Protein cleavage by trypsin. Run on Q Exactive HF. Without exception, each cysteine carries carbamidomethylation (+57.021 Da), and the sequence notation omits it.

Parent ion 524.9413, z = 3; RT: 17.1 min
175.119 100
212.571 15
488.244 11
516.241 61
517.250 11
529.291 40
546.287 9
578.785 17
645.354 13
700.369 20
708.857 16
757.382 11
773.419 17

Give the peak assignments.
175.12: y1
546.29: y4
645.35: y5
773.42: y6
529.29: y8++
708.86: y11++
516.24: b4
578.79: b9++
488.24: a4

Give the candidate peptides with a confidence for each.
RTEEQRQVEIER
Match probability: 99%

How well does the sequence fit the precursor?
Since the calculated m/z is 524.9411, the error works out to +0.3 ppm.

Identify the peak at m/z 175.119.
Identity of m/z 175.119: y1 - the last residue (R), charge 1+.